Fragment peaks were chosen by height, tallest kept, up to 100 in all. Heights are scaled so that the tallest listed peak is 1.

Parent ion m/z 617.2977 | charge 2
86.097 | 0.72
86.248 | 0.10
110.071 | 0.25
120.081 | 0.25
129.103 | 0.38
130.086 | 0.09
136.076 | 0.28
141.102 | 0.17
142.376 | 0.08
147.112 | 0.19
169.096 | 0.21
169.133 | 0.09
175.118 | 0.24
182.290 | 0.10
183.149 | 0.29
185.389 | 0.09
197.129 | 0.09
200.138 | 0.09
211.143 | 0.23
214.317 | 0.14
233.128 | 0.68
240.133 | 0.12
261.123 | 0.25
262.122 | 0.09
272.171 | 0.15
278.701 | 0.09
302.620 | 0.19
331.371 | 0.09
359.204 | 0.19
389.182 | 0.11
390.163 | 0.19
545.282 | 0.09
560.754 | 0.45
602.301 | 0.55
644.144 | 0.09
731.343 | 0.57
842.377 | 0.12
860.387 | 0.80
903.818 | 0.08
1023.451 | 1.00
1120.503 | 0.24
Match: LPYEEGWSPR
Certainty: 99%
Molecular formula: C57H80N14O17; Calculated mass: 1232.5826 Da; Intensity explained: 69%; Source protein: Heme haloperoxidase family profile domain-containing protein (ASPBRDRAFT_192007, A0A1L9UVW2); Location: 212-221; Protein's organism: Aspergillus brasiliensis; Neutral mass: 1232.581 Da
Ion assignments:
Imm-L/I: 86.097
Imm-Y: 136.076
y1: 175.118
a2: 183.149
b2: 211.143
internal PY-28: 233.128
internal PY: 261.123
y2: 272.171
y3: 359.204
internal PYE: 390.163
y4: 545.282
y9(2+): 560.754
y5: 602.301
y6: 731.343
y7-18: 842.377
y7: 860.387
y8: 1023.451
y9: 1120.503

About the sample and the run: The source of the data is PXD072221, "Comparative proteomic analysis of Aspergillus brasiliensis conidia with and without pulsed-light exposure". The sample derives from Aspergillus brasiliensis CBS 101740. Experimental condition: strain: CBS 101740; material: conidia; treatment: pulsed light; dose: 1.24 J/cm2. enzyme=trypsin. The mass spectrometer used for acquisition was Q Exactive HF.